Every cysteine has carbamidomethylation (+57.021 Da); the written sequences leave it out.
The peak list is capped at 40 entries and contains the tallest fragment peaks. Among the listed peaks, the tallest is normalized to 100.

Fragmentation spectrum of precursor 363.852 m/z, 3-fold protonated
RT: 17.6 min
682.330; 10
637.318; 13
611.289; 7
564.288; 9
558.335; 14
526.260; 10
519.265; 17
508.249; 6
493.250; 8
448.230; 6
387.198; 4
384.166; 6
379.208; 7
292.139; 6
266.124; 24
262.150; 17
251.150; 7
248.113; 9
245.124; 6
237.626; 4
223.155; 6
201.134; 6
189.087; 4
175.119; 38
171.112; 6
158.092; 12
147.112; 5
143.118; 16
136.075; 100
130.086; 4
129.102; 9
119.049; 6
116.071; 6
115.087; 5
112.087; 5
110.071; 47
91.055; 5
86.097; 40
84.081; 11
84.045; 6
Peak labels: 175.119 y1 +R | 262.150 y2 +S | 526.260 y4 +YT | 266.124 b3 +GAH | 379.208 b4 +L | 493.250 b5 +N | 564.288 b6 +A | 158.092 y1-NH3 | 245.124 y2-NH3 | 508.249 y4-H2O | 248.113 b3-H2O | 189.087 internal TS | 223.155 internal HL-CO | 251.150 internal HL | 86.097 immonium L/I | 110.071 immonium H | 112.087 immonium R-NH3 | 136.075 immonium Y
Top candidate: GAHLNAYTSR (prob. 0.99)
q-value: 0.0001
Protein's organism: Schistosoma mansoni
Neutral mass: 1088.534 Da

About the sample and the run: The specimen is from Schistosoma mansoni. Experimental condition: material: male head; time: adult, 45 days after mouse infection; sex: male. Proteins were digested with trypsin.